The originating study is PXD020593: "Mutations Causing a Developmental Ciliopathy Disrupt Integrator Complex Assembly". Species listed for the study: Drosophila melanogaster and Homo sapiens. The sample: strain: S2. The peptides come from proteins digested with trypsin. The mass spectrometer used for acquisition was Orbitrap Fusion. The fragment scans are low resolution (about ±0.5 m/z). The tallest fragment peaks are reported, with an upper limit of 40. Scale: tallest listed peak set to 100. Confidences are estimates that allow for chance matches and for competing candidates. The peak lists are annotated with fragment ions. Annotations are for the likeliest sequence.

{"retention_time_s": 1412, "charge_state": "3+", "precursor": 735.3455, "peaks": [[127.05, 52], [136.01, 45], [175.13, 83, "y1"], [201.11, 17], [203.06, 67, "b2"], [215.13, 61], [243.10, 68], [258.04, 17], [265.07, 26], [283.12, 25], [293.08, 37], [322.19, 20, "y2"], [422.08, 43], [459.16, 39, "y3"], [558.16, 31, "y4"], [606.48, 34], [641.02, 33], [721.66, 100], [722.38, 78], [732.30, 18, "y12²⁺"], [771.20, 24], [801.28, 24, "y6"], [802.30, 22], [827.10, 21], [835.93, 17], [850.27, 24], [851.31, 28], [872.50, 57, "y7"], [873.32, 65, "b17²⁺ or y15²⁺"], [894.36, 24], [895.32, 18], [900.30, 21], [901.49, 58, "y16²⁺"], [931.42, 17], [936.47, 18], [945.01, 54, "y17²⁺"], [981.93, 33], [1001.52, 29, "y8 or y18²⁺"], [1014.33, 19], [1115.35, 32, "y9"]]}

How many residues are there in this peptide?
It contains 20 residues.

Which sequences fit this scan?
{"AMLSGPGQFAENEANEVHFR": 0.99}

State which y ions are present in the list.
y1, y2, y3, y4, y6, y7, y9, y12, y16 and y17.

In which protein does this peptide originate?
Elongin-C (EloC, Q7JWD6, Drosophila melanogaster), residues 49 to 68.